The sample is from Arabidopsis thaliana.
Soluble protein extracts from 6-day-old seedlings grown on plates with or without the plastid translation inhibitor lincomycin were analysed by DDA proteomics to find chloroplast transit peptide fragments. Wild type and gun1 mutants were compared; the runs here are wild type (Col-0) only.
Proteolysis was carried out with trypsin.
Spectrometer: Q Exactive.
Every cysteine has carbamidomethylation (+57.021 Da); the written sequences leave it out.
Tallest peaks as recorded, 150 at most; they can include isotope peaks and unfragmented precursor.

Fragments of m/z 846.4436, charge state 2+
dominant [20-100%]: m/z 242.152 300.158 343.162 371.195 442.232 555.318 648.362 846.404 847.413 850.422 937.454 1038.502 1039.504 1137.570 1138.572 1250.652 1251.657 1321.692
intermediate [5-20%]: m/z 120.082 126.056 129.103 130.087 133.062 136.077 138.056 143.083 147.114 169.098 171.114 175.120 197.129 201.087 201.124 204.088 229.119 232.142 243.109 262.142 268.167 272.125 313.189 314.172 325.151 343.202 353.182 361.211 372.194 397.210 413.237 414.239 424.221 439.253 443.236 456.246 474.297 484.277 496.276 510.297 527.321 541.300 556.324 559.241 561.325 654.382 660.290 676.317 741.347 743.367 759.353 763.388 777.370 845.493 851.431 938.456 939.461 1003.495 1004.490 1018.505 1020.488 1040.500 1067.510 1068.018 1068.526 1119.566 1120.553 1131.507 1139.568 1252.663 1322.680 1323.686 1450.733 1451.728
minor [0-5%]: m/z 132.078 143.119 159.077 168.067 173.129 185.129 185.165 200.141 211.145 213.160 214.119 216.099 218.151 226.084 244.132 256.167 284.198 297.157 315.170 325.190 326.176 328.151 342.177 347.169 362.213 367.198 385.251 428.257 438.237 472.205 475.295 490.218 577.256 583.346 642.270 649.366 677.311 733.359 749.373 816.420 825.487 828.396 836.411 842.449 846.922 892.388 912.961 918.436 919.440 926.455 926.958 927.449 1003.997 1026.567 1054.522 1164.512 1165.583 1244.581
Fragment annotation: 147.114 = y(1) | 262.142 = y(2) | 361.211 = y(3) | 474.297 = y(4) | 561.325 = y(5) | 648.362 = y(6) | 763.388 = y(7) | 850.422 = y(8) | 937.454 = y(9) | 1038.502 = y(10) | 1137.570 = y(11) | 1250.652 = y(12) | 1321.692 = y(13) | 1450.733 = y(14) | 143.083 = b(2) | 242.152 = b(3) | 371.195 = b(4) | 442.232 = b(5) | 555.318 = b(6) | 654.382 = b(7) | 129.103 = y(1)-H2O | 130.087 = y(1)-NH3 | 244.132 = y(2)-H2O | 343.202 = y(3)-H2O | 919.440 = y(9)-H2O | 1020.488 = y(10)-H2O | 1119.566 = y(11)-H2O | 1120.553 = y(11)-NH3 | 353.182 = b(4)-H2O | 424.221 = b(5)-H2O | 414.239 = a(5) | 527.321 = a(6) | 143.119 = int AV-CO | 171.114 = int AV | 173.129 = int VT-CO | 185.129 = int AI | 185.165 = int IV-CO | 201.087 = int EA | 201.124 = int VT | 213.160 = int IV | 229.119 = int VE | 284.198 = int AIV | 300.158 = int AVE | 314.172 = int EAI | 362.213 = y(3) M+1 | 443.236 = b(5) M+1 | 556.324 = b(6) M+1 | 649.366 = y(6) M+1 | 851.431 = y(8) M+1 | 938.456 = y(9) M+1 | 939.461 = y(9) M+2 | 1039.504 = y(10) M+1 | 1040.500 = y(10) M+2 | 1138.572 = y(11) M+1 | 1139.568 = y(11) M+2 | 1251.657 = y(12) M+1 | 1252.663 = y(12) M+2 | 1451.728 = y(14) M+1
Call: AAVEAIVTSSDSSLVDK (prob. 99%)
Molecular formula: C71H122N18O29
Theoretical neutral mass: 1690.8625 Da
Bond coverage: 15 of 16
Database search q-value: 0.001
Observed mass: 1690.873 Da
Residues whose order the peaks leave open: none